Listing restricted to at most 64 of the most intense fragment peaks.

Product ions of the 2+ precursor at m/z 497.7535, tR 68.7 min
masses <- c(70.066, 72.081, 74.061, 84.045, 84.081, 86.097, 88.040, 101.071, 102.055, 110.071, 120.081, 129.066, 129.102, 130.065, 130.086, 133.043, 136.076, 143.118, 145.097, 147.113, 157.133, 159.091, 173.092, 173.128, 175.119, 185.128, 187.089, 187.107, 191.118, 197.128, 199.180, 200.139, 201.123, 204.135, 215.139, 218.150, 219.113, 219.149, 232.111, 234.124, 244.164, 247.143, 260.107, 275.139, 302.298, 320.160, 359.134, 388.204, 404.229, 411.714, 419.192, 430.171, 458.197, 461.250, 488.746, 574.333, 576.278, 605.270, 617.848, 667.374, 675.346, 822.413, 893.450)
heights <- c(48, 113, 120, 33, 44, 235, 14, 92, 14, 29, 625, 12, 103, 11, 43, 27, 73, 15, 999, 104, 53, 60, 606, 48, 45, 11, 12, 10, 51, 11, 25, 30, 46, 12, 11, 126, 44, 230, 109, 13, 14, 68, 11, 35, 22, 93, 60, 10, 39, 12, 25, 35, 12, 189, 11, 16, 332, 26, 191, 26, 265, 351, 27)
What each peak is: 147.113 [y1], 218.150 [y2], 404.229 [y3], 461.250 [y4], 576.278 [y5], 675.346 [y6], 822.413 [y7], 411.714 [y7++], 893.450 [y8], 173.092 [b2], 320.160 [b3], 129.102 [y1-H2O], 130.086 [y1-NH3], 200.139 [y2-H2O], 201.123 [y2-NH3], 74.061 [a1], 145.097 [a2], 488.746 [p-H2O++], 191.118 [int(AF-CO)], 219.113 [int(AF)], 219.149 [int(FV-CO)], 247.143 [int(FV)], 359.134 [int(DGW)], 419.192 [int(FVDG)], 430.171 [int(DGWA)], 72.081 [immonium V], 84.081 [immonium K-NH3], 88.040 [immonium D], 120.081 [immonium F], 159.091 [immonium W]
Best candidate: TAFVDGWAK - 0.99
Mods: none | Molecular formula: C47H67N11O13 | Precursor mass error: +0.5 ppm | Bonds covered: 8 of 8 | Precursor neutral mass: 993.492 Da

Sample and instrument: Cleavage enzyme: trypsin.